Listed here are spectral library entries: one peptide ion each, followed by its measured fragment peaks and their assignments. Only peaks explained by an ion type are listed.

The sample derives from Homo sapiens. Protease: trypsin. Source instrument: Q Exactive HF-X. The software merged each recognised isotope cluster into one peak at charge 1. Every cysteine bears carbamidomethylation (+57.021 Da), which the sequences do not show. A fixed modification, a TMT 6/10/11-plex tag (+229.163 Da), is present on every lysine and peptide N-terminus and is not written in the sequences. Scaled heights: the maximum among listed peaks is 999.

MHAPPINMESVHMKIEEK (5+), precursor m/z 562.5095
```text
102.055  73 [imm E]
104.053  158 [imm M]
110.072  649 [imm H]
183.150  411 [int(PI-CO)]
211.145  118 [int(PI)]
218.096  60 [int(NM-CO)]
230.171  820 [whole tag]
246.092  74 [int(NM)]
249.639  459 [b2 2+]
325.188  193 [int(PIN)]
333.217  173 [a1]
361.212  633 [b1]
376.277  221 [y1]
422.241  59 [int(PPIN)]
470.276  236 [a2]
498.271  999 [b2]
505.319  140 [y2]
541.313  212 [a3]
569.308  937 [b3]
634.362  182 [y3]
666.361  168 [b4]
747.449  177 [y4]
990.542  75 [b7]
1104.705  412 [y5]
1235.746  656 [y6]
1372.806  789 [y7]
1471.873  105 [y8]
1558.908  346 [y9]
1687.950  254 [y10]
1818.990  128 [y11]
1933.033  416 [y12]
2046.119  126 [y13]
2143.171  189 [y14]
```
Assignment confidence: 99%